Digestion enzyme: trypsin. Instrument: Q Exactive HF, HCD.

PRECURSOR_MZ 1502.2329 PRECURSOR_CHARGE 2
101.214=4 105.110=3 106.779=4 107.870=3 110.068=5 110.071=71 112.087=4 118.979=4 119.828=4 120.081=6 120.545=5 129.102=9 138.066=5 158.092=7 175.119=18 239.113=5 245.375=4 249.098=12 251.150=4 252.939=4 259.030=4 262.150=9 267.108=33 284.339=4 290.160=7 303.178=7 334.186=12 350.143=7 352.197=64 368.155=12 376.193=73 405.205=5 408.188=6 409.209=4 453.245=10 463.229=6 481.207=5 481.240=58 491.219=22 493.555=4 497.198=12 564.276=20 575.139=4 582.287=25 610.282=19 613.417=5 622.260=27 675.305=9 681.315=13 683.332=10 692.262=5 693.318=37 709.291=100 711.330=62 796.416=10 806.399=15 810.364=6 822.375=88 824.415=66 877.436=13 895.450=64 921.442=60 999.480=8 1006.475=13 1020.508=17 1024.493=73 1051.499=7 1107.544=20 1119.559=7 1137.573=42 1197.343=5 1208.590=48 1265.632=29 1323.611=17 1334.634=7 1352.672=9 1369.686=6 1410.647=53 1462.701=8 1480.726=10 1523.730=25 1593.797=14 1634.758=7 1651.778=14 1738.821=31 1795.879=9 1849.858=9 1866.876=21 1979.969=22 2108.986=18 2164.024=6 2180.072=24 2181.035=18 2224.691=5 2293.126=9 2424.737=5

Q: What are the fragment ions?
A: y1 +R = 175.12 | y2 +S = 262.15 | y3 +N = 376.19 | y4 +D = 491.22 | y5 +M = 622.26 | y6 +S = 709.29 | y7 +L = 822.38 | y8 +V = 921.44 | y9 +V = 1020.51 | y10 +S = 1107.54 | y11 +T = 1208.59 | y12 +D = 1323.61 | y13 +S = 1410.65 | y14 +I = 1523.73 | y15 +Q = 1651.78 | y16 +S = 1738.82 | y17 +Q = 1866.88 | y18 +L = 1979.97 | y21 +LAE = 2293.13 | b3 +TLH = 352.20 | b4 +E = 481.24 | b5 +T = 582.29 | b6 +E = 711.33 | b7 +L = 824.42 | b8 +A = 895.45 | b9 +E = 1024.49 | b10 +L = 1137.57 | b11 +Q = 1265.63 | b12 +S = 1352.67 | b13 +Q = 1480.73 | b14 +I = 1593.80 | b16 +SD = 1795.88 | y1-NH3 = 158.09 | y6-NH3 = 692.26 | y15-NH3 = 1634.76 | y17-NH3 = 1849.86 | b3-H2O = 334.19 | b4-H2O = 463.23 | b5-H2O = 564.28 | b6-H2O = 693.32 | b7-H2O = 806.40 | b8-H2O = 877.44 | b9-H2O = 1006.48 | b10-H2O = 1119.56 | b13-H2O = 1462.70 | a4 = 453.25 | a6 = 683.33 | a7 = 796.42 | internal HE-CO = 239.11 | internal HE-H2O = 249.10 | internal LH = 251.15 | internal HE = 267.11 | internal HET-H2O = 350.14 | internal HET = 368.16 | internal HETE = 497.20 | immonium H = 110.07 | immonium R-NH3 = 112.09

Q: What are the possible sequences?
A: TLHETELAELQSQISDTSVVLSMDNSR
Confidence in the match: confident

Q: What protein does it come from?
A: Keratin, type II cytoskeletal 7 (Krt7, Q9DCV7), residues 221 to 247.

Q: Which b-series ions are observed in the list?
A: b3, b4, b5, b6, b7, b8, b9, b10, b11, b12, b13, b14 and b16.

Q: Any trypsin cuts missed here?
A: Zero missed sites.